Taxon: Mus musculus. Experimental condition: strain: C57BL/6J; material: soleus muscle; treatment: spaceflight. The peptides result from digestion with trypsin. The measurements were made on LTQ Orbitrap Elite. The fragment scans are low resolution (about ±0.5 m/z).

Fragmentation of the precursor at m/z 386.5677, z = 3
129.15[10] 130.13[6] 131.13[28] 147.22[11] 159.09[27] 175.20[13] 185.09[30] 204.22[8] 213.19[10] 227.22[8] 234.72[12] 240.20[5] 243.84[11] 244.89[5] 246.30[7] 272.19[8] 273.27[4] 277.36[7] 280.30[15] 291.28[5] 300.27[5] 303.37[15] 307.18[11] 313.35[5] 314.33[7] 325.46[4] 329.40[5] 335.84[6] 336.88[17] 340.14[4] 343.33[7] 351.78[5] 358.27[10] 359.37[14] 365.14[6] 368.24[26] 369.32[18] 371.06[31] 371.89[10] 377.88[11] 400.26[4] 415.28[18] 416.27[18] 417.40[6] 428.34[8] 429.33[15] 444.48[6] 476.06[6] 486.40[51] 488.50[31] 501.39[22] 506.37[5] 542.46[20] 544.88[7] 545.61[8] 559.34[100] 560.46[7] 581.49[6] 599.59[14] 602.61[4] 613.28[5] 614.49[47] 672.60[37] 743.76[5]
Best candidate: (ac)-LC(cam)VAGAKLKR [80%]
Precursor neutral mass: 1156.681 Da
Assignments: y1 +R 175.20, y2 +K 303.37, y3 +L 416.27, y6 +GAK 672.60, y6^2 336.88, y7 +A 743.76, b3 +(ac)-LC(cam)V 415.28, b4 +A 486.40, b5^2 +G 272.19, b6 +A 614.49, b8^2 +KL 428.34, y3+i 417.40